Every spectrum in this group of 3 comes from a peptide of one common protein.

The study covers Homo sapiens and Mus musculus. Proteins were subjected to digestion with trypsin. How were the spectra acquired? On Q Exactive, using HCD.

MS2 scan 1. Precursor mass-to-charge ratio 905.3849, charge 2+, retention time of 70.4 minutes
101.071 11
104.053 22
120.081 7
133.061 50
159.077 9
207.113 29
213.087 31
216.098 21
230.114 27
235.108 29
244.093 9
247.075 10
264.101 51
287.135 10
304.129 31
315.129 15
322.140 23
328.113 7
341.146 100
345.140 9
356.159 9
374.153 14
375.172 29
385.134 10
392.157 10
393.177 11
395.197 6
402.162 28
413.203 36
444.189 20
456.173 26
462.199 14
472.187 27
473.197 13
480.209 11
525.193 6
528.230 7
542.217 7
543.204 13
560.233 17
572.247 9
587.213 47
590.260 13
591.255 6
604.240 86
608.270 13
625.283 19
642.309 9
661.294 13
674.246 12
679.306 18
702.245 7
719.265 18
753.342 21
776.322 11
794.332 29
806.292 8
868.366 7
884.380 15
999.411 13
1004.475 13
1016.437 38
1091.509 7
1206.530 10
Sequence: SFSASQADPLSDPDQMN
Conf.: 99%
Close rivals: n/a
Ions assigned:
| m/z | ion |
|---|---|
| 341.146 | internal PDQ |
| 604.240 | y5 |
| 264.101 | y2 |
| 133.061 | y1 |
| 587.213 | y5-NH3 |
| 1016.437 | y9 |
| 413.203 | internal DPLS |
| 304.129 | b3-H2O |
| 213.087 | internal DP |
| 207.113 | a2 |
| 235.108 | b2 |
| 794.332 | b8 |
| 402.162 | internal SQAD |
| 472.187 | internal PDQM |
| 456.173 | internal DPDQ |
| 322.140 | b3 |
| 104.053 | imm(M) |
| 216.098 | internal SQ |
| 625.283 | internal PLSDPD |
| 719.265 | y6 |
| 679.306 | b7 |
| 315.129 | internal QAD |
| 462.199 | b5-H2O |
| 590.260 | b6-H2O |
| 999.411 | y9-NH3 |
| 661.294 | b7-H2O |
| 608.270 | b6 |
| 1004.475 | b10 |
| 776.322 | b8-H2O |
| 393.177 | b4 |
| 480.209 | b5 |
| 101.071 | imm(Q) |
| 1206.530 | b12 |
| 287.135 | internal ASQ |
| 247.075 | y2-NH3 |
| 392.157 | y3 |
| 159.077 | internal SA |
| 244.093 | internal DQ |
| 806.292 | y7 |
| 120.081 | imm(F) |
| 328.113 | internal DPD |
| 702.245 | y6-NH3 |
| 1091.509 | b11 |

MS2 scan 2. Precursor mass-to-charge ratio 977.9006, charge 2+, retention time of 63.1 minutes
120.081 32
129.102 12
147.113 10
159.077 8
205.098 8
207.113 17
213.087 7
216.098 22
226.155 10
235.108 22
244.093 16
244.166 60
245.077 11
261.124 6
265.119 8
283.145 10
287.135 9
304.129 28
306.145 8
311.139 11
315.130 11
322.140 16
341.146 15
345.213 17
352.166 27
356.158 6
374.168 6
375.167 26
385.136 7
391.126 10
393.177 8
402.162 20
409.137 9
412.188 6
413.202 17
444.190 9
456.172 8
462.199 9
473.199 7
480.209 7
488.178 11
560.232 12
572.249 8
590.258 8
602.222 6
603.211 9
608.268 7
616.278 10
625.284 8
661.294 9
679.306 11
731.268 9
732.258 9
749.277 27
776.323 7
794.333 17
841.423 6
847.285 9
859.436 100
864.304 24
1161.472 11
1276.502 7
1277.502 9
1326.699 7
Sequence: SFSASQADPLSDPDQM[Oxidation]NE
Conf.: 95%
Close rivals: n/a
Ions assigned:
| m/z | ion |
|---|---|
| 120.081 | imm(F) |
| 304.129 | b3-H2O |
| 749.277 | y6 |
| 375.167 | b4-H2O |
| 864.304 | y7 |
| 216.098 | internal SQ |
| 235.108 | b2 |
| 402.162 | internal SQAD |
| 207.113 | a2 |
| 794.333 | b8 |
| 413.202 | internal DPLS |
| 322.140 | b3 |
| 244.093 | y2-H2O |
| 341.146 | internal PDQ |
| 315.130 | internal QAD |
| 245.077 | y2-NH3 |
| 1161.472 | y10 |
| 488.178 | internal PDQM[Oxidation] |
| 679.306 | b7 |
| 391.126 | y3-H2O |
| 847.285 | y7-NH3 |
| 409.137 | y3 |
| 462.199 | b5-H2O |
| 731.268 | y6-H2O |
| 661.294 | b7-H2O |
| 1277.502 | y11 isotope |
| 732.258 | y6-NH3 |
| 287.135 | internal ASQ |
| 393.177 | b4 |
| 306.145 | internal FSA |
| 590.258 | b6-H2O |
| 159.077 | internal SA |
| 625.284 | internal PLSDPD |
| 456.172 | internal DPDQ |
| 480.209 | b5 |
| 1276.502 | y11 |
| 473.199 | y4-CH4SO |
| 608.268 | b6 |
| 213.087 | internal DP |
| 776.323 | b8-H2O |
| 602.222 | internal PDQM[Oxidation]N |
| 374.168 | internal SASQ |

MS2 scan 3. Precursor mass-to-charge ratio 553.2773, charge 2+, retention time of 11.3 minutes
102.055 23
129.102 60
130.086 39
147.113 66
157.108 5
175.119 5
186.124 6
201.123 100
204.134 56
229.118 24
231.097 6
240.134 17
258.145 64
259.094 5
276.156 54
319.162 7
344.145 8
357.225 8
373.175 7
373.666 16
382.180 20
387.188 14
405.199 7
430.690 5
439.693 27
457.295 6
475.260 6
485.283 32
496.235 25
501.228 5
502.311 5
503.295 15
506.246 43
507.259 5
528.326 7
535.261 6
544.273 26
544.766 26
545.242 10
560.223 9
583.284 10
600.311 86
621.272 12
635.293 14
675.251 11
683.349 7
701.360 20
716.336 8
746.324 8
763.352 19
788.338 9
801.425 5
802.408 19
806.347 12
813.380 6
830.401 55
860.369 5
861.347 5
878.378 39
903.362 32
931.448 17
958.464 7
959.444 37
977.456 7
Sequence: RSLQDTEEK
Conf.: 99%
Close rivals: n/a
Ions assigned:
| m/z | ion |
|---|---|
| 201.123 | internal SL |
| 600.311 | b5 |
| 147.113 | y1 |
| 258.145 | y2-H2O |
| 129.102 | y1-H2O |
| 830.401 | b7 |
| 276.156 | y2 |
| 506.246 | y4 |
| 130.086 | y1-NH3 |
| 959.444 | b8 |
| 485.283 | b4 |
| 544.273 | precursor-H2O++ |
| 544.766 | precursor-NH3++ |
| 102.055 | imm(E) |
| 701.360 | b6 |
| 802.408 | a7 |
| 931.448 | a8 |
| 387.188 | y3-H2O |
| 621.272 | y5 |
| 583.284 | b5-NH3 |
| 357.225 | b3 |
| 683.349 | b6-H2O |
| 405.199 | y3 |
| 231.097 | internal TE |
| 813.380 | b7-NH3 |
| 259.094 | internal EE |

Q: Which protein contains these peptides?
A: Pro-glucagon (GCG, P01275, Homo sapiens).

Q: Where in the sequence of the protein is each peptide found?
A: RSLQDTEEK (21-29), SFSASQADPLSDPDQMN (32-48), SFSASQADPLSDPDQMNE (32-49).

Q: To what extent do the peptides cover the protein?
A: 15% (27 of 180 residues).